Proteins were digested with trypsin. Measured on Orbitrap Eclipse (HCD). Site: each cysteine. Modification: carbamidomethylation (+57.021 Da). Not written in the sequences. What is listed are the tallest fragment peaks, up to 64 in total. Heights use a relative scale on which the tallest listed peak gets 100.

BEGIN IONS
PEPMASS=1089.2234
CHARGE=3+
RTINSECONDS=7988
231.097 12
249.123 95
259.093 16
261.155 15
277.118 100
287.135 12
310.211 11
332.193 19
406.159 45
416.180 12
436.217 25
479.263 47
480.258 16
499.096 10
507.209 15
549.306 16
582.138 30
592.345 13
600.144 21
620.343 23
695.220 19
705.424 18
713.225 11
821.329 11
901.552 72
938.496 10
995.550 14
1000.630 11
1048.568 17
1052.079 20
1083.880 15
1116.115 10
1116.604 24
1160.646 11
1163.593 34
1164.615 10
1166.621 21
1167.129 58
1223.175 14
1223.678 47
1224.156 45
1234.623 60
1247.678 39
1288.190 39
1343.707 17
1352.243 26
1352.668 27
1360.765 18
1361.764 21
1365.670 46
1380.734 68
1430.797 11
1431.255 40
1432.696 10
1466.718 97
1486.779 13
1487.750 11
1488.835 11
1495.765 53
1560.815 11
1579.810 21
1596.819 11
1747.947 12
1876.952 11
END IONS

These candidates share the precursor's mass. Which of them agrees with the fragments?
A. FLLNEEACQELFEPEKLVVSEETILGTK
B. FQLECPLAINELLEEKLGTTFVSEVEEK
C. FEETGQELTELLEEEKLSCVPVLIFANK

C fits best.

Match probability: 99%
Matched peaks: 249.123: a2, 261.155: y2, 277.118: b2, 287.135: internal TGQ, 310.211: internal PVL, 332.193: y3, 406.159: b3, 416.180: internal ETGQ, 479.263: y4, 507.209: b4, 592.345: y5, 705.424: y6, 821.329: b7, 901.552: y8, 938.496: y16++, 1000.630: y9, 1116.115: y19++, 1160.646: y10, 1166.621: y20++, 1223.175: y21++, 1247.678: y11, 1360.765: y12, 1361.764: y12 13C, 1486.779: y26-NH3++, 1488.835: y13